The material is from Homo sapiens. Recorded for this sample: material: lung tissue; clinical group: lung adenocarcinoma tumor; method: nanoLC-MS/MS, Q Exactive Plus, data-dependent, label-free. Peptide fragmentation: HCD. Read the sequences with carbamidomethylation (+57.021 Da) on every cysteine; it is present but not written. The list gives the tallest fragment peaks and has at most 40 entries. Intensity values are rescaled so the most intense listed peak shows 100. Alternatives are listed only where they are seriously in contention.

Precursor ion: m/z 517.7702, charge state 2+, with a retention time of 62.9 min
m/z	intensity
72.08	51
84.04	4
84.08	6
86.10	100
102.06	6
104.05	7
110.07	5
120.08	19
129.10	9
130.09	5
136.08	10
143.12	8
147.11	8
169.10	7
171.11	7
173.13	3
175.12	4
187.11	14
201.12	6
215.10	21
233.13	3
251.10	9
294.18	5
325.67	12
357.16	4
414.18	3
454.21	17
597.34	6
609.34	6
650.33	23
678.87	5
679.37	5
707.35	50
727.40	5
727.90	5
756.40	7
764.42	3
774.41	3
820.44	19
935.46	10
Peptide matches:
* VDIGPVCFK: 99%
Modifications: only the fixed ones; Elemental formula: C47H75N11O13S; Explained intensity: 78%; Backbone bonds with an ion: 7 of 8; Protein's organism: Homo sapiens; Order not fixed by the main ion series: P5-V6
Fragment matches:
147.11 y1
294.18 y2
454.21 y3
650.33 y5
325.67 y5^2
707.35 y6
820.44 y7
935.46 y8
215.10 b2
129.10 y1-H2O
130.09 y1-NH3
187.11 a2
143.12 int(IG-CO)
171.11 int(IG)
357.16 int(PVC)
414.18 int(GPVC)
72.08 V immonium
84.08 K-NH3 immonium
86.10 L/I immonium
120.08 F immonium